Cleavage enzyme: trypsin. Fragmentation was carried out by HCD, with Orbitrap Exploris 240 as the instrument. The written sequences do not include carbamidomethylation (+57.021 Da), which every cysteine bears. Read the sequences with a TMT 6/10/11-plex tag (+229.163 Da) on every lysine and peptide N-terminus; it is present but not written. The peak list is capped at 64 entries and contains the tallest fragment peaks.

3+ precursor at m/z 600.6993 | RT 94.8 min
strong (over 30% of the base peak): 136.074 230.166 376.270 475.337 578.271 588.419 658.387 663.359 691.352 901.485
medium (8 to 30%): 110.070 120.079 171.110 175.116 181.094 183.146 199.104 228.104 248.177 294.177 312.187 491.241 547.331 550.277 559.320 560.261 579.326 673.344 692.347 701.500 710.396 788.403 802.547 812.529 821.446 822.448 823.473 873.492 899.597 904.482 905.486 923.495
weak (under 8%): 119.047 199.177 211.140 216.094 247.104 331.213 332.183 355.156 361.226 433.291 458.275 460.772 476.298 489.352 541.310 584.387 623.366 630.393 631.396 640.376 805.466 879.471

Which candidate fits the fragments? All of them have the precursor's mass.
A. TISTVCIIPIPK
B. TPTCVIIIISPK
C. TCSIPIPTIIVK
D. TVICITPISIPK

(C)
For the b and y ions, the match counts are 2 for A, 5 for B, 12 for C and 2 for D.

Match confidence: very strong
Fragment ions: {"b4": 691.352, "y2": 475.337, "b3": 578.271, "y1": 376.270, "y3": 588.419, "whole tag": 230.166, "a4": 663.359, "b6": 901.485, "int PT-H2O": 181.094, "y4": 701.500, "y6": 899.597, "int PT": 199.104, "b3-H2O": 560.261, "b5": 788.403, "y5": 802.547, "int PT-CO": 171.110, "int IPT-H2O": 294.177, "a3": 550.277, "int IP-CO": 183.146, "int IPT": 312.187, "b2": 491.241, "b4-H2O": 673.344, "a6": 873.492, "b1": 331.213, "int IP": 211.140}